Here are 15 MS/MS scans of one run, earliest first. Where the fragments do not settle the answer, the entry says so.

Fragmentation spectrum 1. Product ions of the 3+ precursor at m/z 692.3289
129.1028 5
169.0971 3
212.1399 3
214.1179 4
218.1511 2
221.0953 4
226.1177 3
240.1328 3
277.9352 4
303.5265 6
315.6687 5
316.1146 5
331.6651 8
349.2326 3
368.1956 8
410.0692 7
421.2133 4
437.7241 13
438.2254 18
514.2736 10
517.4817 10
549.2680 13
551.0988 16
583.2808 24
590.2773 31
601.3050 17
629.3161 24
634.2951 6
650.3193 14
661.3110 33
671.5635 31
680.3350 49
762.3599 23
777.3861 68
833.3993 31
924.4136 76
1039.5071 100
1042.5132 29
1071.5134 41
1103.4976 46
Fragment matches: {"218.1511": "y2+ +AK", "634.2951": "y6+", "1103.4976": "y11+", "583.2808": "b5+", "680.3350": "b6+ +P", "777.3861": "b7+ +P", "437.7241": "b8++ +P", "129.1028": "y1-H2O+", "1039.5071": "y11-CH4SO+", "331.6651": "b6-H2O++", "226.1177": "int(PAG)", "438.2254": "b8++ isotope"}
Sequence: EEPRAPPPPPPAGM[+15.9949]SEEAAK isolated at M+1 - 0.70 or AAATAGAATAGGGGDAAATAGADEAK - 0.10 or something else - 0.20
More than one peptide fits the precursor and some of the fragments.

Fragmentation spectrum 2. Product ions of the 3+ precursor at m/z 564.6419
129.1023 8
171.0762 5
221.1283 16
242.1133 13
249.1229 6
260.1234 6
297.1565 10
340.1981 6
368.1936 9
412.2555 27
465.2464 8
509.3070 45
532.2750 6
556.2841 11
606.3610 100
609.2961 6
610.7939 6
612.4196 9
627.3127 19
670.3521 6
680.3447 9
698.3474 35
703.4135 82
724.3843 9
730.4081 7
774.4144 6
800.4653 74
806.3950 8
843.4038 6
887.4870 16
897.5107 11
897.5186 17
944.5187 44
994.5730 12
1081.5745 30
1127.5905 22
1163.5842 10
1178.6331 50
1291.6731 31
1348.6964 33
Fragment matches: {"412.2555": "y4+", "509.3070": "y5+ +P", "606.3610": "y6+ +P", "703.4135": "y7+ +P", "800.4653": "y8+ +P", "897.5186": "y9+ +P", "994.5730": "y10+ +P", "260.1234": "b3+ +STA", "627.3127": "b8+", "698.3474": "b9+ +A", "129.1023": "y1-H2O+", "171.0762": "b2-H2O+", "242.1133": "b3-H2O+", "609.2961": "b8-H2O+", "670.3521": "a9+", "297.1565": "int(PAAG)", "368.1936": "int(PAAGA)", "465.2464": "int(PAAGAP)"}
Sequence: STAAPAAGAPPPPPPPPAK - 0.99
Bond coverage: 9 of 18
Peptide ends: one end was not made by the enzyme
Order not fixed by the main ion series: S1-A3, A4-G8, P16-K19

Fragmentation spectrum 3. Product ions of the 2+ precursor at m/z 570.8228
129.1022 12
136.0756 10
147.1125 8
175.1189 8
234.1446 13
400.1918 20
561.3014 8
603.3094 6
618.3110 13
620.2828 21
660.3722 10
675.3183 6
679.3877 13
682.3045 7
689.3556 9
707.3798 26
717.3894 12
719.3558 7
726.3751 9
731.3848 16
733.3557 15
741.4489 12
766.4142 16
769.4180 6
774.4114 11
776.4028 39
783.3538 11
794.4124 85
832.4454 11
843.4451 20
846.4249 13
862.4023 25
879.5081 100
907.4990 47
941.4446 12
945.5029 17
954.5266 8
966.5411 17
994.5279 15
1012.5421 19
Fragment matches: {"147.1125": "y1+ +K", "234.1446": "y2+ +S", "741.4489": "y7+", "400.1918": "b3+ +[+27.9949]-TNR", "707.3798": "b6+ +PPL", "794.4124": "b7+ +S", "907.4990": "b8+ +L", "994.5279": "b9+ +S", "129.1022": "y1-H2O+", "776.4028": "b7-H2O+", "679.3877": "a6+", "766.4142": "a7+", "879.5081": "a8+"}
Sequence: [+27.9949]-TNRPPLSLSK - 0.75 or something else - 0.25

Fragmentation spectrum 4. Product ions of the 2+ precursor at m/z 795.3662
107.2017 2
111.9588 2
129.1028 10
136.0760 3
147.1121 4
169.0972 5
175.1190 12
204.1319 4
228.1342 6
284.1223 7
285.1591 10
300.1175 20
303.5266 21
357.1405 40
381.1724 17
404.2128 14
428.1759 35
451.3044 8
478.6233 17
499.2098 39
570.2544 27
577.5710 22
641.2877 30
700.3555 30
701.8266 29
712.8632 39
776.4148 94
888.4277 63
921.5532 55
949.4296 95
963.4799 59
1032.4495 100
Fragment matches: {"147.1121": "y1+ +K", "204.1319": "y2+ +G", "404.2128": "y4+ +EA", "949.4296": "y10+", "300.1175": "b3+ +[+27.9949]-EAA", "357.1405": "b4+ +G", "428.1759": "b5+ +A", "499.2098": "b6+ +A", "570.2544": "b7+ +A", "641.2877": "b8+ +A", "129.1028": "y1-H2O+"}
Sequence: [+27.9949]-EAAGAAAAAASC[+57.0215]GVEAGK - 0.90
Bond coverage: 9 of 17
Order not fixed by the main ion series: E1-A3, A9-V14, E15-A16

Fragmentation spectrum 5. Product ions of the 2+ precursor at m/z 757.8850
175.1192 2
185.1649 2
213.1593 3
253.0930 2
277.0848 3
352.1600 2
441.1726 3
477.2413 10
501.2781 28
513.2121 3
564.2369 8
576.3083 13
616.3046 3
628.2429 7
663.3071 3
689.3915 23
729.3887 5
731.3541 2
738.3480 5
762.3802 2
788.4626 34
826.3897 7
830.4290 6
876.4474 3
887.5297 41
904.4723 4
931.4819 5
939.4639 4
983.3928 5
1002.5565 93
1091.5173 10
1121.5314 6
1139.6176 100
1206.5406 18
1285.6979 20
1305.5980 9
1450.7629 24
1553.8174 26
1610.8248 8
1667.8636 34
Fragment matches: {"175.1192": "y1+ +R", "477.2413": "y5+", "576.3083": "y6+ +V", "689.3915": "y7+ +L", "788.4626": "y8+ +V", "887.5297": "y9+ +V", "1002.5565": "y10+ +D", "1139.6176": "y11+ +H", "277.0848": "b2+ +[+27.9949]-M[+15.9949]T", "513.2121": "b4+ +VH", "628.2429": "b5+ +D", "939.4639": "b8+ +VVL", "564.2369": "b5-CH4SO+", "663.3071": "b6-CH4SO+", "762.3802": "b7-CH4SO+", "185.1649": "int(VL-CO)", "213.1593": "int(VL)", "253.0930": "int(HD)", "352.1600": "int(VHD)"}
Sequence: [+27.9949]-M[+15.9949]TVHDVVLVGGSTR - 0.85 or something else - 0.15
Bond coverage: 9 of 13
Order not fixed by the main ion series: M1-T2, G10-T13

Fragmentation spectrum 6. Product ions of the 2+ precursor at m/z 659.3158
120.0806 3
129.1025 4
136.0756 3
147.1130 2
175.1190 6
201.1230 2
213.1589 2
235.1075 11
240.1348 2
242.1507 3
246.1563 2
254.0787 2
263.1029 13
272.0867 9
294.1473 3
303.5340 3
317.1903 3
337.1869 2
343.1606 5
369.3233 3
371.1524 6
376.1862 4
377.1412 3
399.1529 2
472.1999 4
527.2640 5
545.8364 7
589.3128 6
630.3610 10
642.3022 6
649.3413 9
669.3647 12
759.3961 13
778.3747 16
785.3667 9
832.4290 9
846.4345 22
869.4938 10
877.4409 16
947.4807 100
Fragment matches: {"175.1190": "y1+ +R", "246.1563": "y2+ +A", "317.1903": "y3+ +A", "630.3610": "y6+ +ALE", "759.3961": "y7+ +E", "846.4345": "y8+ +S", "947.4807": "y9+ +T", "272.0867": "b2+ +[+27.9949]-EN", "371.1524": "b3+ +V", "472.1999": "b4+ +T", "254.0787": "b2-H2O+", "343.1606": "a3+", "201.1230": "int(VT)"}
Sequence: [+27.9949]-ENVTSEALEAAR - 0.85 or something else - 0.15
Bond coverage: 8 of 11
Order not fixed by the main ion series: E1-N2, A7-E9

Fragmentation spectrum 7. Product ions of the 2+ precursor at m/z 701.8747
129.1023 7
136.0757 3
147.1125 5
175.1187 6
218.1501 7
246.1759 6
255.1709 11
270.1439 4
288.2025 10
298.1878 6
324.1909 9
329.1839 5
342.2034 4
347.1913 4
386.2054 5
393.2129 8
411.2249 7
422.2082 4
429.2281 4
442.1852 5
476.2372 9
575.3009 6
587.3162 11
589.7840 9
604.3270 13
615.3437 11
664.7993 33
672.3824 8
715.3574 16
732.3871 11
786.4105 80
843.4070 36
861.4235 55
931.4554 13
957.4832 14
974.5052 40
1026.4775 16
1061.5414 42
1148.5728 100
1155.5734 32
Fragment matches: {"147.1125": "y1+ +K", "218.1501": "y2+ +A", "347.1913": "y3+ +E", "476.2372": "y4+ +E", "604.3270": "y5+ +K", "732.3871": "y6+ +Q", "861.4235": "y7+ +E", "974.5052": "y8+ +I", "1061.5414": "y9+ +S", "1148.5728": "y10+ +S", "255.1709": "b2+ +[+27.9949]-II", "342.2034": "b3+ +S", "429.2281": "b4+ +S", "129.1023": "y1-H2O+", "329.1839": "y3-H2O+", "715.3574": "y6-NH3+", "843.4070": "y7-H2O+", "422.2082": "y7-H2O++", "957.4832": "y8-NH3+", "324.1909": "b3-H2O+", "411.2249": "b4-H2O+"}
Sequence: [+27.9949]-IISSIEQKEEAK - 0.90
Bond coverage: 10 of 11
Order not fixed by the main ion series: I1-I2

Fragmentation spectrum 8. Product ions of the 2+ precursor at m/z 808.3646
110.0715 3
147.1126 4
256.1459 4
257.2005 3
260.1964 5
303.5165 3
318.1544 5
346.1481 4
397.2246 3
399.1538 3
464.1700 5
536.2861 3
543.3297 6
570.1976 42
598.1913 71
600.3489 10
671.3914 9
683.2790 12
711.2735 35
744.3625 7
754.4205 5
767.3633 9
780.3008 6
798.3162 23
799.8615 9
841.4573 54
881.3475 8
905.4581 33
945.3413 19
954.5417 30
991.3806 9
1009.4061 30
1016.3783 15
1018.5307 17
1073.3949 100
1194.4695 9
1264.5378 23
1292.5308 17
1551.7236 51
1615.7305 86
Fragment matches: {"147.1126": "y1+ +K", "260.1964": "y2+ +L", "543.3297": "y4+ +PW", "600.3489": "y5+ +G", "671.3914": "y6+ +A", "905.4581": "y8+ +SM[+15.9949]", "1018.5307": "y9+ +I", "598.1913": "b5+", "711.2735": "b6+ +I", "798.3162": "b7+ +S", "945.3413": "b8+ +M[+15.9949]", "1016.3783": "b9+ +A", "1073.3949": "b10+ +G", "754.4205": "y7-CH4SO+", "841.4573": "y8-CH4SO+", "954.5417": "y9-CH4SO+", "780.3008": "b7-H2O+", "881.3475": "b8-CH4SO+", "464.1700": "b8-H2O++", "1009.4061": "b10-CH4SO+", "1292.5308": "b12-CH4SO+", "570.1976": "a5+", "683.2790": "a6+", "799.8615": "parent-NH3++", "1615.7305": "parent+", "397.2246": "int(PWL)", "110.0715": "imm. H"}
Sequence: C[+39.9949]TTDHISM[+15.9949]AGPWLK - 0.70 or something else - 0.30

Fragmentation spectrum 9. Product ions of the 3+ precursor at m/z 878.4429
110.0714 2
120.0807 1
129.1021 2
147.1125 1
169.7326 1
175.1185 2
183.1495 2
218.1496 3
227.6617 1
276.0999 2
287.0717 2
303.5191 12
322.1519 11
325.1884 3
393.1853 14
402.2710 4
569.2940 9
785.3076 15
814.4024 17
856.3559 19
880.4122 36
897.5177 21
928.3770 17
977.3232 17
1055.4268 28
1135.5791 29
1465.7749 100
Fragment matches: {"147.1125": "y1+ +K", "218.1496": "y2+ +A", "402.2710": "y4+ +AL", "897.5177": "y10+", "1465.7749": "y15+", "322.1519": "b3+ +[+27.9949]-GVH", "393.1853": "b4+ +A", "785.3076": "b8+", "856.3559": "b9+ +A", "1055.4268": "b11+ +AQ", "129.1021": "y1-H2O+", "276.0999": "int(AM[+15.9949]G)", "569.2940": "int(PIKDD)", "110.0714": "imm. H"}
Sequence: [+27.9949]-GVHAM[+15.9949]GGMAAQIPIKDDPAANAAALAK - 0.25 or [+27.9949]-GVHAMGGM[+15.9949]AAQIPIKDDPAANAAALAK - 0.10 or something else - 0.65
The fragments leave the site open.

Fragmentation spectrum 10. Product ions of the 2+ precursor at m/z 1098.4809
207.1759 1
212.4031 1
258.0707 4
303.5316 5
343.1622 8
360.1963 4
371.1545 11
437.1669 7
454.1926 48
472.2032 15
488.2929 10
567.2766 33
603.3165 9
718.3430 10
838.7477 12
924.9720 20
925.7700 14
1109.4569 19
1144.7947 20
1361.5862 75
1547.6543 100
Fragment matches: {"360.1963": "y3+ +NRA", "488.2929": "y4+ +K", "603.3165": "y5+ +D", "718.3430": "y6+ +D", "258.0707": "b2+ +[+27.9949]-DN", "371.1545": "b3+ +L", "472.2032": "b4+ +T", "1361.5862": "y12-CH4SO+", "1547.6543": "y13-CH4SO+", "454.1926": "b4-H2O+", "567.2766": "b5-H2O+", "343.1622": "a3+"}
Sequence: [+27.9949]-DNLTLWTSEM[+15.9949]QDDDKNRA - 0.40 or something else - 0.60

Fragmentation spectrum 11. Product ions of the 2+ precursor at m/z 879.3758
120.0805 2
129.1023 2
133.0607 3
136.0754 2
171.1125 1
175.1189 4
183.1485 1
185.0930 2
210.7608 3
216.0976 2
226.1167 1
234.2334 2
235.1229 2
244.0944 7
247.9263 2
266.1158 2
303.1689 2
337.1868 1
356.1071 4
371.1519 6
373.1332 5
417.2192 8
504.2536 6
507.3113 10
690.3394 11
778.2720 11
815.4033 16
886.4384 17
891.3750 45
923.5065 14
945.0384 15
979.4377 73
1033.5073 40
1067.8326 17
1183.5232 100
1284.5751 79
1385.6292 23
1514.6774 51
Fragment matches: {"175.1189": "y1+ +R", "417.2192": "y4+ +GNA", "504.2536": "y5+ +S", "690.3394": "y6+ +W", "979.4377": "y8+ +AW[+31.9898]", "1183.5232": "y10+ +GF", "1284.5751": "y11+ +T", "1385.6292": "y12+ +T", "1514.6774": "y13+ +E", "244.0944": "b2+ +DQ", "373.1332": "b3+ +E", "891.3750": "y7-NH3+", "356.1071": "b3-NH3+", "216.0976": "a2+", "120.0805": "imm. F"}
Sequence: DQETTGFAW[+31.9898]WSGNAR - 0.85 or something else - 0.15
Bond coverage: 9 of 14
Order not fixed by the main ion series: D1-Q2, G6-F7, A8-W9, G12-A14

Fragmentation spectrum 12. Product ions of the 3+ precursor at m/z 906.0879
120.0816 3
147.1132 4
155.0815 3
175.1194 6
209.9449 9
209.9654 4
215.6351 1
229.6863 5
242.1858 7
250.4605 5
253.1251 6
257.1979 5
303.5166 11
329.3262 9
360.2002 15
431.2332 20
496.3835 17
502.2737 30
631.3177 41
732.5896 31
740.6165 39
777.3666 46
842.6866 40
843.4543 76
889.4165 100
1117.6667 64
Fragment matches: {"175.1194": "y1+ +R", "360.2002": "y4+ +GGA", "431.2332": "y5+ +A", "502.2737": "y6+ +A", "631.3177": "y7+ +E", "242.1858": "b2+ +IK"}
Sequence: IKLPTLLGDDEEDEEEEEEAAGGAR isolated at M+1 - 0.90
Bond coverage: 6 of 24
Order not fixed by the main ion series: I1-K2, L3-E18, G22-A24

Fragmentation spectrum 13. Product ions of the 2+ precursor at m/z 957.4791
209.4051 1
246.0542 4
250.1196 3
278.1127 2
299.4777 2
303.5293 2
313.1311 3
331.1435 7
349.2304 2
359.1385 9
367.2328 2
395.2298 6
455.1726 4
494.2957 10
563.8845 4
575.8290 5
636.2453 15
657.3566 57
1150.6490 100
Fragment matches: {"657.3566": "y7+", "1150.6490": "y12+", "575.8290": "y12++", "246.0542": "b2+ +[+27.9949]-C[+57.0215]G", "359.1385": "b3+ +I", "636.2453": "b5+ +NY", "455.1726": "b4-H2O+", "331.1435": "a3+", "250.1196": "int(NY-CO)", "278.1127": "int(NY)", "395.2298": "int(PPTV)", "494.2957": "int(PPTVV)"}
Sequence: [+27.9949]-C[+57.0215]GINYQPPTVVPGGDLAK - 0.40 or something else - 0.60

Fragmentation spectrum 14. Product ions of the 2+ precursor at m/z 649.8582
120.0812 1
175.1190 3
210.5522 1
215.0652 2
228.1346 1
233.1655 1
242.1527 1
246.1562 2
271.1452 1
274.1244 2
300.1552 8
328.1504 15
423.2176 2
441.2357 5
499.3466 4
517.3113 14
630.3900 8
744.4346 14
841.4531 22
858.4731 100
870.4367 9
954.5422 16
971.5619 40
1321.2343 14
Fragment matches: {"175.1190": "y1+ +R", "246.1562": "y2+ +A", "517.3113": "y5+ +GTI", "630.3900": "y6+ +L", "744.4346": "y7+ +N", "858.4731": "y8+ +N", "971.5619": "y9+ +I", "215.0652": "b2+ +[+27.9949]-AD", "328.1504": "b3+ +L", "441.2357": "b4+ +I", "841.4531": "y8-NH3+", "954.5422": "y9-NH3+", "423.2176": "b4-H2O+", "300.1552": "a3+", "228.1346": "int(IN)"}
Sequence: [+27.9949]-ADLINNLGTIAR - 0.85 or something else - 0.15
Bond coverage: 8 of 11
Order not fixed by the main ion series: A1-D2, G8-I10

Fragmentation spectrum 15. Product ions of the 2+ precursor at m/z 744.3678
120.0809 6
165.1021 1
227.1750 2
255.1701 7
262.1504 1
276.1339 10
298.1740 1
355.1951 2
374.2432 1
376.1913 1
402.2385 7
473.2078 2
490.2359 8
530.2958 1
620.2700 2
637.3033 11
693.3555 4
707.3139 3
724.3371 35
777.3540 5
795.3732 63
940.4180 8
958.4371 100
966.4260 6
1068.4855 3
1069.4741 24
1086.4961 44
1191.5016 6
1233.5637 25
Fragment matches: {"262.1504": "y2+ +SR", "376.1913": "y3+ +N", "490.2359": "y4+ +N", "637.3033": "y5+ +F", "724.3371": "y6+ +S", "795.3732": "y7+ +A", "958.4371": "y8+ +Y", "1086.4961": "y9+ +Q", "1233.5637": "y10+ +F", "255.1701": "b2+ +[+27.9949]-LI", "402.2385": "b3+ +F", "530.2958": "b4+ +Q", "693.3555": "b5+ +Y", "473.2078": "y4-NH3+", "707.3139": "y6-NH3+", "940.4180": "y8-H2O+", "1068.4855": "y9-H2O+", "1069.4741": "y9-NH3+", "227.1750": "a2+", "374.2432": "a3+", "276.1339": "int(FQ)", "120.0809": "imm. F"}
Sequence: [+27.9949]-LIFQYASFNNSR - 0.90
Bond coverage: 9 of 11
Order not fixed by the main ion series: L1-I2, S11-R12

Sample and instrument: The sample comes from Chlamydomonas reinhardtii. Recorded for this sample: material: cells, membrane-enriched pellet; treatment: control (UV-B blocked); time: 16 h; medium: High Salt Medium. Cleaved with trypsin. Data acquired on Q Exactive HF.